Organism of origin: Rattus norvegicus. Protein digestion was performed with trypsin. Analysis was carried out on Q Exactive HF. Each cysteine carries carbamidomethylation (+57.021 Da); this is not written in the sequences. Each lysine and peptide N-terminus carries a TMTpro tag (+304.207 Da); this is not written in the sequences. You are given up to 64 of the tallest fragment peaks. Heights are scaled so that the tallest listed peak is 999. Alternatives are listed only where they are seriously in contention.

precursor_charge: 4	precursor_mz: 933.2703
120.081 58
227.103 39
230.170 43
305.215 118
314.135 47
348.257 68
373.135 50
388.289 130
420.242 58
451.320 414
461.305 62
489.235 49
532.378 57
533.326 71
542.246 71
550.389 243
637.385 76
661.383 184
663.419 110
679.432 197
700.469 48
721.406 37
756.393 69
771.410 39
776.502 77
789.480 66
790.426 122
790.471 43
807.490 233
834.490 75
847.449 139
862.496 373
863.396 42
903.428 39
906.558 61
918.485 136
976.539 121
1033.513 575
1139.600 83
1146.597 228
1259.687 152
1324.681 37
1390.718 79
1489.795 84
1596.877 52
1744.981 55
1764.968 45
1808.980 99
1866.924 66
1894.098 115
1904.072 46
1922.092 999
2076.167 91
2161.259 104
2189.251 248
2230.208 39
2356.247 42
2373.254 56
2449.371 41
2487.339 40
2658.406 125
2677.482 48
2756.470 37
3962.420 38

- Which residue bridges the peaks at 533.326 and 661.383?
  Taking the difference yields 128.057, in agreement with glutamine (Q), residue mass 128.059.

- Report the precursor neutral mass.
  3729.052 Da, i.e. (m/z − 1.00728) × 4.

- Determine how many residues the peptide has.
  It has 25 residues.

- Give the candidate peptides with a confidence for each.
  1. DIQEGADILMVKPGLPYLDM(ox)VQEVK, 99%

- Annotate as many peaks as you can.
  451.320 (y(1)), 550.389 (y(2)), 679.432 (y(3)), 807.490 (y(4)), 906.558 (y(5)), 771.410 (y(10)++), 1808.980 (y(13)), 420.242 (b(1)), 533.326 (b(2)), 661.383 (b(3)), 790.426 (b(4)), 847.449 (b(5)), 918.485 (b(6)), 1033.513 (b(7)), 1146.597 (b(8)), 1259.687 (b(9)), 1390.718 (b(10)), 1489.795 (b(11)), 1922.092 (b(12)), 2076.167 (b(14)), 2189.251 (b(15)), 2449.371 (b(17)), 2677.482 (b(19)), 532.378 (y(2)-H2O), 789.480 (y(4)-H2O), 790.471 (y(4)-NH3), 1744.981 (y(13)-CH4SO), 1904.072 (b(12)-H2O), 1894.098 (a(12)), 2161.259 (a(15)), 373.135 (internal-EGAD), 489.235 (internal-PYLD), 663.419 (internal-MVK), 700.469 (internal-KPGL), 776.502 (internal-LMVK), 305.215 (tag ion)